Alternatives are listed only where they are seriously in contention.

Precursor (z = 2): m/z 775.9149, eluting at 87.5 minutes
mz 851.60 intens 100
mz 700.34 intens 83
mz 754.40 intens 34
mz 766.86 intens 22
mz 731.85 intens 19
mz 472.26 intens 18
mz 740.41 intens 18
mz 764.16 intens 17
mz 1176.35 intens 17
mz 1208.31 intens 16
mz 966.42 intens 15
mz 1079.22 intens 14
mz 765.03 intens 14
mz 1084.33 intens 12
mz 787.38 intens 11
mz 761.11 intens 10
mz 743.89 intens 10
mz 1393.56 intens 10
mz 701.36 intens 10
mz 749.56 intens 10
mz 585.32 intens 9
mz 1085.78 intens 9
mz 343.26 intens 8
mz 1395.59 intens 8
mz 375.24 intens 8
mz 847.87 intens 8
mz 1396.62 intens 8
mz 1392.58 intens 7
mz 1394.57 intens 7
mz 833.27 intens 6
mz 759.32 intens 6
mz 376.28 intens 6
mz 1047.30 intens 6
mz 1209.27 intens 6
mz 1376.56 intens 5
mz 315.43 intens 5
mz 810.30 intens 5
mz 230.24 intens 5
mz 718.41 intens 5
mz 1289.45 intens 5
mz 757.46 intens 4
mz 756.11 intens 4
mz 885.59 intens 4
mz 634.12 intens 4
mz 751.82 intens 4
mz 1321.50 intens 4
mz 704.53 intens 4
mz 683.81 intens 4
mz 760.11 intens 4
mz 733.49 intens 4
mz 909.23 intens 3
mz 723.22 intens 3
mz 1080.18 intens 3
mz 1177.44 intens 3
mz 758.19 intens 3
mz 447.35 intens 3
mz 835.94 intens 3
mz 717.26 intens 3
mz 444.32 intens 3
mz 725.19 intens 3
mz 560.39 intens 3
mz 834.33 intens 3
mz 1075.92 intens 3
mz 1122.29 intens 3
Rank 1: [TMT6plex]-IEIDSPYEISR
Estimated probability: 0.99
Mods: a TMT 6/10/11-plex tag on the N-terminus
Precursor error: -2.5 ppm
Intensity explained: 58%
Organism: Homo sapiens
Specificity: one end was not made by the enzyme
Order taken from the database: P6-Y7
Matched peaks:
mz 851.60 intens 100 y7
mz 700.34 intens 83 b4
mz 754.40 intens 34 none
mz 766.86 intens 22 precursor-18(2+)
mz 731.85 intens 19 none
mz 472.26 intens 18 b2
mz 740.41 intens 18 none
mz 764.16 intens 17 y6
mz 1176.35 intens 17 b8
mz 1208.31 intens 16 y10
mz 966.42 intens 15 y8
mz 1079.22 intens 14 y9
mz 765.03 intens 14 none
mz 1084.33 intens 12 none
mz 787.38 intens 11 b5
mz 761.11 intens 10 none
mz 743.89 intens 10 none
mz 1393.56 intens 10 none
mz 701.36 intens 10 b4 13C
mz 749.56 intens 10 none
mz 585.32 intens 9 b3
mz 1085.78 intens 9 none
mz 343.26 intens 8 b1
mz 1395.59 intens 8 none
mz 375.24 intens 8 y3
mz 847.87 intens 8 none
mz 1396.62 intens 8 none
mz 1392.58 intens 7 none
mz 1394.57 intens 7 none
mz 833.27 intens 6 y7-18
mz 759.32 intens 6 a5
mz 376.28 intens 6 none
mz 1047.30 intens 6 b7
mz 1209.27 intens 6 y10 13C
mz 1376.56 intens 5 b10
mz 315.43 intens 5 none
mz 810.30 intens 5 none
mz 230.24 intens 5 none
mz 718.41 intens 5 none
mz 1289.45 intens 5 b9
mz 757.46 intens 4 none
mz 756.11 intens 4 none
mz 885.59 intens 4 none
mz 634.12 intens 4 none
mz 751.82 intens 4 none
mz 1321.50 intens 4 none
mz 704.53 intens 4 none
mz 683.81 intens 4 none
mz 760.11 intens 4 none
mz 733.49 intens 4 none
mz 909.23 intens 3 none
mz 723.22 intens 3 none
mz 1080.18 intens 3 y9 13C
mz 1177.44 intens 3 b8 13C
mz 758.19 intens 3 none
mz 447.35 intens 3 none
mz 835.94 intens 3 none
mz 717.26 intens 3 none
mz 444.32 intens 3 a2
mz 725.19 intens 3 none
mz 560.39 intens 3 none
mz 834.33 intens 3 none
mz 1075.92 intens 3 none
mz 1122.29 intens 3 none

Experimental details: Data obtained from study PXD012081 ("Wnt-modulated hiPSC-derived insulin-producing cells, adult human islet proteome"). Sample from Homo sapiens. Proteins were subjected to digestion with trypsin. Instrument = Orbitrap Fusion; fragmentation = CID. The fragment scans are low resolution (about ±0.5 m/z).